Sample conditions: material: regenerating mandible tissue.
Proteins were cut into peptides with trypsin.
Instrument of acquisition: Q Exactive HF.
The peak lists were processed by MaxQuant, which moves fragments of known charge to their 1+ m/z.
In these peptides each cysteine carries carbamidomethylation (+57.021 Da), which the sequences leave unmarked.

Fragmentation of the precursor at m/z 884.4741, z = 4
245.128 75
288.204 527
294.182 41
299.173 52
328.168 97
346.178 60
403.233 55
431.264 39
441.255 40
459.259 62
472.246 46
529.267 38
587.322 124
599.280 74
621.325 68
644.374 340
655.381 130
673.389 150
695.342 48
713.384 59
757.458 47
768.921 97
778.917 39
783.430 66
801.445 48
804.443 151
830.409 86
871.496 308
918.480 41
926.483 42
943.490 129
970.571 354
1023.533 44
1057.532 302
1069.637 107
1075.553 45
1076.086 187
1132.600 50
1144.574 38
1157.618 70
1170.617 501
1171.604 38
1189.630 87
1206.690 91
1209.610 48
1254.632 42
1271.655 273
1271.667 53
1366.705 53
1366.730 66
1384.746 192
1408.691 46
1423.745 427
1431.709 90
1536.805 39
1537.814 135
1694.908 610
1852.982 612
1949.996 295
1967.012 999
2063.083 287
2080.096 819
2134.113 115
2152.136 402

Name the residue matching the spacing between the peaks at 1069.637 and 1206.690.
For a gap of 137.053, the match is histidine (H), with residue mass 137.059.

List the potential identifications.
LTPFTIQENLNLALNSASAIGCHVVNIGALDLR (confidence 99%)

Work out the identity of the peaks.
245.128,internal PF
288.204,y2
294.182,y5^2
299.173,internal NLA
328.168,internal TPF-H2O
346.178,internal TPF
403.233,y3
431.264,a4
441.255,b4-H2O
459.259,b4
587.322,internal PFTIQ
644.374,y6
655.381,b6-H2O
673.389,b6
757.458,y7
768.921,y14^2
783.430,b7-H2O
801.445,b7
804.443,y15^2
871.496,y8
918.480,y18-NH3^2
970.571,y9
1069.637,y10
1076.086,y21^2
1132.600,y22^2
1157.618,b10
1189.630,y23^2
1206.690,y11
1254.632,b11-NH3
1271.667,b11
1366.730,y12
1384.746,b12
1423.745,y13
1536.805,y14
1694.908,y16
1852.982,y18
1949.996,y19-NH3
1967.012,y19
2063.083,y20-NH3
2080.096,y20
2134.113,y21-NH3
2152.136,b21-NH3

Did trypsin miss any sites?
There are none.

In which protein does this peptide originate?
Plastin-3 (pls3, Q6DG81), residues 184 to 216.

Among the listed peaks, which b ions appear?
b4, b6, b7, b10, b11 and b12.